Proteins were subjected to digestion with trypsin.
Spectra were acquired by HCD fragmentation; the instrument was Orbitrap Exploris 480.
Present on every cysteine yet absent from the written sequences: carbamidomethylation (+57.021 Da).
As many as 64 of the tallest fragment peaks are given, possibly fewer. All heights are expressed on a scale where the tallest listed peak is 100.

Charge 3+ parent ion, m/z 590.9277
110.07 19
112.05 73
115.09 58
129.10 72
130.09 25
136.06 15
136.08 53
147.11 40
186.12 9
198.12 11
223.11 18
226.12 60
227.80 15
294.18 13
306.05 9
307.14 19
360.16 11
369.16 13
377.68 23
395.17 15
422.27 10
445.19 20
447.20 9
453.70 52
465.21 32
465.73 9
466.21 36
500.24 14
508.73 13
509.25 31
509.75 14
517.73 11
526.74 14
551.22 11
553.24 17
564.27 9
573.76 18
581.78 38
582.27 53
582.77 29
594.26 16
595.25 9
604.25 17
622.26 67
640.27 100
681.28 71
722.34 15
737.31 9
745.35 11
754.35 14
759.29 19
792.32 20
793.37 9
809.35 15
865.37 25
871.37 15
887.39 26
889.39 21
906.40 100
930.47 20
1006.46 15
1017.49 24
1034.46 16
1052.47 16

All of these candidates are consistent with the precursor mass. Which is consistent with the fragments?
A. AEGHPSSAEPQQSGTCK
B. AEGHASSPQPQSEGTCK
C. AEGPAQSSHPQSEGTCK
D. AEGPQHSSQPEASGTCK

B, i.e. AEGHASSPQPQSEGTCK.

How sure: 0.99
Marked peaks: Imm-H = 110.07 | y1-H2O = 129.10 | y1-NH3 = 130.09 | y1 = 147.11 | PQ-CO internal = 198.12 | PQ internal = 226.12 | y2 = 307.14 | b8-H2O++ = 360.16 | b8++ = 369.16 | b4 = 395.17 | y8-NH3++ = 445.19 | y4-H2O = 447.20 | y8++ = 453.70 | y4 = 465.21 | b5 = 466.21 | y9-H2O++ = 508.73 | y9++ = 517.73 | b6 = 553.24 | y5 = 594.26 | b7-H2O = 622.26 | b7 = 640.27 | y6 = 681.28 | b8 = 737.31 | y7-NH3 = 792.32 | y7 = 809.35 | b9 = 865.37 | y8 = 906.40 | y9 = 1034.46